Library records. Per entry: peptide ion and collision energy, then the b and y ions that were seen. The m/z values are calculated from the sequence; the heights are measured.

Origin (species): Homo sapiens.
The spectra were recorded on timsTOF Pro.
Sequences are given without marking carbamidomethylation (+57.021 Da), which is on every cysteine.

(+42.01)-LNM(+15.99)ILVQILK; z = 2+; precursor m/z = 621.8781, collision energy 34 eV
713.492  999 "y6", 600.408  740 "y5", 417.180  579 "b3", 826.576  539 "y7", 260.197  497 "y2", 501.340  492 "y4", 643.348  383 "b5", 270.145  352 "b2", 973.611  274 "y8", 742.417  254 "b6"
1087.654  171 "y9", 870.475  155 "b7", 530.264  135 "b4", 373.281  57 "y3"

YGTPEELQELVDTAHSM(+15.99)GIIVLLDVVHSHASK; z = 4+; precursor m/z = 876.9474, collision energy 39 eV
1066.070  999 "y20^2", 842.397  683 "b15^2", 221.092  552 "b2", 305.182  552 "y3", 322.140  546 "b3", 442.241  539 "y4", 234.145  526 "y2", 666.332  500 "y6", 546.793  440 "y10^2", 1123.583  440 "y21^2"
333.670  414 "y6^2", 383.204  407 "y7^2", 529.273  375 "y5", 790.362  348 "b7", 1160.547  329 "b10", 1015.546  322 "y19^2", 419.193  309 "b4", 1150.559  302 "b21^2", 603.336  283 "y11^2", 1044.483  283 "b19^2"
1417.816  269 "y13", 1304.732  243 "y12", 979.496  237 "y9", 765.400  223 "y7", 1092.580  171 "y10", 918.420  164 "b8", 1101.025  164 "b20^2", 1374.642  164 "b12", 548.235  158 "b5", 911.498  158 "y17^2"
864.469  72 "y8", 1205.664  66 "y11"

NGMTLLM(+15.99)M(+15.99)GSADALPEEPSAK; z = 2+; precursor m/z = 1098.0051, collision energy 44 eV
757.373  999 "y7", 402.235  922 "y4", 531.277  634 "y5", 924.399  605 "b8", 303.112  557 "b3", 660.320  557 "y6", 870.457  413 "y8", 941.494  403 "y9", 1056.521  384 "y10", 1127.558  298 "y11"
1438.637  240 "b14", 1214.590  115 "y12", 1271.611  106 "y13"

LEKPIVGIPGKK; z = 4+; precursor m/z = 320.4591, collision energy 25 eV
429.282  999 "y4", 332.229  639 "y3", 215.145  546 "y4^2", 599.388  453 "y6", 581.366  367 "b5", 468.282  316 "b4", 369.231  223 "b7^2", 275.208  172 "y2"

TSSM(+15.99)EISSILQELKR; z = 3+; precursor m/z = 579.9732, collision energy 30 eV
673.399  999 "y5", 393.745  875 "y6^2", 337.203  854 "y5^2", 658.383  799 "y11^2", 537.319  772 "y9^2", 545.341  772 "y4", 593.861  689 "y10^2", 416.298  648 "y3", 493.803  517 "y8^2", 775.416  475 "y13^2"
1073.631  469 "y9", 303.214  448 "y2", 786.483  434 "y6", 752.313  427 "b7", 839.345  407 "b8", 731.900  400 "y12^2", 423.154  393 "b4", 986.599  372 "y8", 665.281  344 "b6", 276.119  338 "b3"
899.567  296 "y7", 818.932  241 "y14^2", 1186.715  241 "y10"

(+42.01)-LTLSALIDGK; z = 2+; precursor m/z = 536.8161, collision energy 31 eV
545.329  999 "y5", 616.366  898 "y6", 703.398  756 "y7", 432.245  697 "y4", 528.303  588 "b5", 816.483  579 "y8", 257.150  537 "b2", 319.161  537 "y3", 917.530  403 "y9", 457.266  260 "b4"

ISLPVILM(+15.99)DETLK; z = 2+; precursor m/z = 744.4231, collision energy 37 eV
865.434  999 "y7", 978.518  757 "y8", 1174.639  664 "y10", 411.260  519 "b4", 490.287  514 "y4", 752.349  468 "y6", 201.123  421 "b2", 623.413  387 "b6", 1374.755  323 "y12", 361.245  300 "y3"
510.329  294 "b5", 605.314  294 "y5", 1077.586  294 "y9", 883.532  219 "b8", 1287.723  185 "y11", 1228.649  81 "b11"

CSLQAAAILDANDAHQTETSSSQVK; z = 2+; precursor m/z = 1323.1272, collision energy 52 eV
966.474  999 "y9", 865.426  953 "y8", 560.250  938 "b5", 815.408  891 "b8", 928.492  891 "b9", 361.154  768 "b3", 635.336  753 "y6", 1228.599  753 "b12", 736.384  707 "y7", 1094.532  661 "y10"
548.304  630 "y5", 489.213  522 "b4", 702.324  522 "b7", 631.287  461 "b6", 1551.722  353 "b15", 1043.519  184 "b10", 1114.556  154 "b11", 1302.628  154 "y12"

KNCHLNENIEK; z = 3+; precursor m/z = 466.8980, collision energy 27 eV
448.706  999 "b7^2", 578.774  904 "y9^2", 270.621  790 "b4^2", 746.368  771 "y6", 632.325  676 "y5", 540.235  657 "b4", 503.282  628 "y4", 996.511  599 "y8", 327.163  580 "b5^2", 767.362  561 "b6"
626.791  523 "b10^2", 505.727  457 "b8^2", 403.176  333 "b3", 859.452  314 "y7", 653.319  219 "b5", 389.239  152 "y3", 635.796  95 "y10^2", 896.404  95 "b7", 1010.447  95 "b8"